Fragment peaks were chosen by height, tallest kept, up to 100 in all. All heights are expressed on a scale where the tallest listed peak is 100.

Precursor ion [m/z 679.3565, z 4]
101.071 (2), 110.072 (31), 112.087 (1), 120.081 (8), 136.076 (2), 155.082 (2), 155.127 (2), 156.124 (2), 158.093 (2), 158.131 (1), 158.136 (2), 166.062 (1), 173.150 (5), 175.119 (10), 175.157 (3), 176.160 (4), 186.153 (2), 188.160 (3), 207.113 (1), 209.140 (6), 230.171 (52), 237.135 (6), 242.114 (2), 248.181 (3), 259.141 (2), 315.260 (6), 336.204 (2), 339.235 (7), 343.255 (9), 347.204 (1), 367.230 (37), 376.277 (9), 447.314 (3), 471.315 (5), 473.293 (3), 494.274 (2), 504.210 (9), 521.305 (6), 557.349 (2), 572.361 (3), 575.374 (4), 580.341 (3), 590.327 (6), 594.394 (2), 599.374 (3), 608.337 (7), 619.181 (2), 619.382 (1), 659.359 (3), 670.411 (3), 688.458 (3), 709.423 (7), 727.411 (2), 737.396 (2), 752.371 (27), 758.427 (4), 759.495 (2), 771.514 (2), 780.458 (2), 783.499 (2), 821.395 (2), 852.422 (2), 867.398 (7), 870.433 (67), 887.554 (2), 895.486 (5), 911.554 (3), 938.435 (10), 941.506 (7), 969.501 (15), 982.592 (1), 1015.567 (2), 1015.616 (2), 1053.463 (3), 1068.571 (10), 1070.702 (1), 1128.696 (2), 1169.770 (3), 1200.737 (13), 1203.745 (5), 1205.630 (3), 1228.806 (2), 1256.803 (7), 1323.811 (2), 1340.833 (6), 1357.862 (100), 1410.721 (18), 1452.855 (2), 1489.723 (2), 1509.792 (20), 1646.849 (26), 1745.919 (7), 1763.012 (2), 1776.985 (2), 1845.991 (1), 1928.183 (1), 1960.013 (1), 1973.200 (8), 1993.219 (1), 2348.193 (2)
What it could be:
1. (+229.16)-HPGSFDVVHVK(+229.16)DAN(+0.98)GNSFATR	0.99
Mods: a TMT 6/10/11-plex tag on the N-terminus, a TMT 6/10/11-plex tag on K11 and deamidation on N14 | Elemental formula: C114[13C]8H186N32[15N]2O36 | Calculated mass: 2713.3978 Da | Matched intensity: 62% | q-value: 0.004
What each peak is: immonium H = 110.072, immonium R-NH3 = 112.087, immonium F = 120.081, int(PG) = 155.082, y_1-NH3+ = 158.093, y_1+ = 175.119, int(VH-CO) = 209.140, tag ion = 230.171, int(VH) = 237.135, int(PGS) = 242.114, y_2-NH3+ = 259.141, int(VVH) = 336.204, a_1+ = 339.235, y_3+ = 347.204, b_1+ = 367.230, int(K(+229.16)D) = 473.293, y_4+ = 494.274, int(PGSFD) = 504.210, b_3+ = 521.305, int(VK(+229.16)D) = 572.361, a_4+ = 580.341, b_4-H2O+ = 590.327, int(HVK(+229.16)) = 594.394, b_4+ = 608.337, int(K(+229.16)DAN(+0.98)) = 659.359, int(HVK(+229.16)D) = 709.423, b_5-H2O+ = 737.396, y_7+ = 752.371, b_6-H2O+ = 852.422, y_8+ = 867.398, b_6+ = 870.433, y_9+ = 938.435, a_7+ = 941.506, b_7+ = 969.501, y_10+ = 1053.463, b_8+ = 1068.571, b_9+ = 1205.630, y_11+ = 1410.721, y_12+ = 1509.792, y_13+ = 1646.849, y_14+ = 1745.919, b_12+ = 1776.985, y_16+ = 1960.013, y_20+ = 2348.193

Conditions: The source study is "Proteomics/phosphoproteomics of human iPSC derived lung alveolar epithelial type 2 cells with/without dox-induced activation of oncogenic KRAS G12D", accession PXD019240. The sample was prepared from Homo sapiens. Recorded for this sample: strain: iPSC line with NKX2-1 GFP and SFTPC tdTomato reporters; material: iPSC-derived alveolar epithelial type 2 cells; genotype: doxycycline-inducible KRAS G12D in AAVS1; extract: whole proteome; tmt mix: doxycycline vs vehicle. Proteolysis was carried out with trypsin. The instrument was Q Exactive HF-X. Multiply charged fragments may be listed at their singly charged m/z, since the data were charge-deconvoluted.